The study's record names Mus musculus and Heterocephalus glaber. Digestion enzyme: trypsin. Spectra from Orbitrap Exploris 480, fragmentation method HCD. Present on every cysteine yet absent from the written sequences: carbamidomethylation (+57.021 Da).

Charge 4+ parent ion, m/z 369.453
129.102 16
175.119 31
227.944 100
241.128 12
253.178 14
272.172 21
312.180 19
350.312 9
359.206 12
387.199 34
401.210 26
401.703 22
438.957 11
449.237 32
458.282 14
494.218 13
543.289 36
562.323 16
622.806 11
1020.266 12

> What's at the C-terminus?
The residue is arginine (R).

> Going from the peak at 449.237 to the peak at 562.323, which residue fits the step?
A gap of 113.086 fits leucine or isoleucine (L/I), residue mass 113.084.

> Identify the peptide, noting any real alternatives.
TREVGIQEIHHR
Match probability: 99%

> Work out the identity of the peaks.
175.12  y1
241.13  b2-17
312.18  y2
359.21  a3
387.20  b3
401.21  y6-18^2+
401.70  y6-17^2+
449.24  y3
543.29  b5
562.32  y4

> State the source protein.
Elongator complex protein 3 (Elp3, Q9CZX0, Mus musculus), residues 403 to 414.

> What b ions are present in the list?
b3 and b5.

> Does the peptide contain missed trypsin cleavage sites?
Missed sites: 1, after R2.